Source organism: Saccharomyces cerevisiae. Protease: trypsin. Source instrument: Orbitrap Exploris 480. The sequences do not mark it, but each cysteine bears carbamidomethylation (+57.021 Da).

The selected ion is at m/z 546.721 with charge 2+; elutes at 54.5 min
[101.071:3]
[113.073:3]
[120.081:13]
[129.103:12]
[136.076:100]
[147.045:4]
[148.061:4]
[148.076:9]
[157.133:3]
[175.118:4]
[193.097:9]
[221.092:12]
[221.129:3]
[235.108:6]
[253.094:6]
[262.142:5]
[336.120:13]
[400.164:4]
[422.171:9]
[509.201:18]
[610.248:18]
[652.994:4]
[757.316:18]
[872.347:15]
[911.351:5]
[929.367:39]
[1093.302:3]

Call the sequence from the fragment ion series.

Neutral mass 1091.427 Da (precursor m/z 546.721, 2+).

In the y series, reading runs from the C-terminus and begins at water plus a proton (19.018):
y2 262.142: +243.124 = a gap consistent with D + K, or R + S
y3 422.171: +160.029 = C(+57.02)
y4 509.201: +87.030 = S
y5 610.248: +101.047 = T
y6 757.316: +147.068 = F
y7 872.347: +115.031 = D
y8 929.367: +57.020 = G
Spacing between the final y ion and MH+: 163.07 = Y

From the N-terminus, the b series, with one proton (1.007) as its origin:
b2 221.092: +220.085 = a gap consistent with G + Y
b3 336.120: +115.028 = D

Together the steps give YGDFTSC<gap 243.124>, with each open stretch written as its mass.

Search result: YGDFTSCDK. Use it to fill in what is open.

DK weighs 243.122, for the gap of 243.124.
Whole peptide: calculated 1091.423 Da, measured 1091.427.

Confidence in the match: 99%
Peaks accounted for:
136.08  Y immonium
929.37  y8
509.20  y4
610.25  y5
757.32  y6
872.35  y7
120.08  F immonium
336.12  b3
221.09  b2
129.10  y1-H2O
422.17  y3
193.10  a2
911.35  y8-H2O
262.14  y2